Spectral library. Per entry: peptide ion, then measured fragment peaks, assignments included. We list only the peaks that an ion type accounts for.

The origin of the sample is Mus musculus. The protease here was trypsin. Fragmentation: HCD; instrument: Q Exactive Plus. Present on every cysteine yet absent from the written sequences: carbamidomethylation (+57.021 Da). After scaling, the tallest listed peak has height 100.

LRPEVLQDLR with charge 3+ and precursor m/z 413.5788
[
86.0968 [100.0] immonium L/I
101.0712 [4.0] immonium Q
102.0552 [3.1] immonium E
158.0918 [4.6] y1-NH3
175.1186 [15.6] y1
253.1651 [4.1] b2-NH3
270.1920 [10.5] b2
288.2023 [20.6] y2
496.2870 [18.5] b4
514.2601 [4.1] y4-NH3
531.2872 [11.2] y4
567.3601 [6.7] a5
595.3550 [15.3] b5
644.3760 [3.2] y5
]
Chance of being right: 99%